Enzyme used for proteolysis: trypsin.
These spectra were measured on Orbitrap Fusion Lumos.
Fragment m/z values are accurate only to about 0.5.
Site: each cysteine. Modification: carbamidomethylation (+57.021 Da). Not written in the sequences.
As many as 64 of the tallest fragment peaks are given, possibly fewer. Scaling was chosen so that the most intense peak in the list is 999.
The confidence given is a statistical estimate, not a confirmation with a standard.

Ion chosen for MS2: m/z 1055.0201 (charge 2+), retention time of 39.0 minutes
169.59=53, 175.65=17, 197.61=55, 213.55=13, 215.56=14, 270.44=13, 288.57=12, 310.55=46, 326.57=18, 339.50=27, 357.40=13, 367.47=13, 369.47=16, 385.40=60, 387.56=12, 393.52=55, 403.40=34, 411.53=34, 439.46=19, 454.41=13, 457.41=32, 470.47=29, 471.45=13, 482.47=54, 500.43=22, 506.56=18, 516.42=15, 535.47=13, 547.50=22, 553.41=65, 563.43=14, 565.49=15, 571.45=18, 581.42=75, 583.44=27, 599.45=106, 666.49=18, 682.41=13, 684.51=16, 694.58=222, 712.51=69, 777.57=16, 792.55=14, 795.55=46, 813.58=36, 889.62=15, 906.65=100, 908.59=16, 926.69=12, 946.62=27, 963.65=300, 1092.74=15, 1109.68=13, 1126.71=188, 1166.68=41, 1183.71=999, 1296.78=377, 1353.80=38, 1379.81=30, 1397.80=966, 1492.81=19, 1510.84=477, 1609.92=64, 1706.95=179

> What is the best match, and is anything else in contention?
* ETGDPVITIGYGPDFCVLR, probability 0.99

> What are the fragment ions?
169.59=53 ?, 175.65=17 ?, 197.61=55 ?, 213.55=13 ?, 215.56=14 ?, 270.44=13 ?, 288.57=12 ?, 310.55=46 ?, 326.57=18 ?, 339.50=27 ?, 357.40=13 ?, 367.47=13 ?, 369.47=16 ?, 385.40=60 b4-H2O, 387.56=12 ?, 393.52=55 ?, 403.40=34 b4, 411.53=34 ?, 439.46=19 ?, 454.41=13 ?, 457.41=32 ?, 470.47=29 ?, 471.45=13 ?, 482.47=54 b5-H2O, 500.43=22 b5, 506.56=18 ?, 516.42=15 ?, 535.47=13 ?, 547.50=22 y4, 553.41=65 ?, 563.43=14 ?, 565.49=15 ?, 571.45=18 ?, 581.42=75 b6-H2O, 583.44=27 y10-H2O²⁺, 599.45=106 b6, 666.49=18 ?, 682.41=13 ?, 684.51=16 ?, 694.58=222 y5 or b7-H2O, 712.51=69 b7, 777.57=16 ?, 792.55=14 ?, 795.55=46 b8-H2O, 813.58=36 b8, 889.62=15 ?, 906.65=100 y7, 908.59=16 b9-H2O, 926.69=12 ?, 946.62=27 y8-NH3, 963.65=300 y8, 1092.74=15 ?, 1109.68=13 ?, 1126.71=188 y9, 1166.68=41 y10-NH3, 1183.71=999 y10, 1296.78=377 y11, 1353.80=38 ?, 1379.81=30 y12-H2O, 1397.80=966 y12, 1492.81=19 ?, 1510.84=477 y13, 1609.92=64 y14, 1706.95=179 y15

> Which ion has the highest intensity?
m/z: 1183.71 | Ion: y10 | Description: the last 10 residues (GYGPDFCVLR), charge 1+

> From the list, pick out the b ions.
b4, b5, b6, b7 and b8.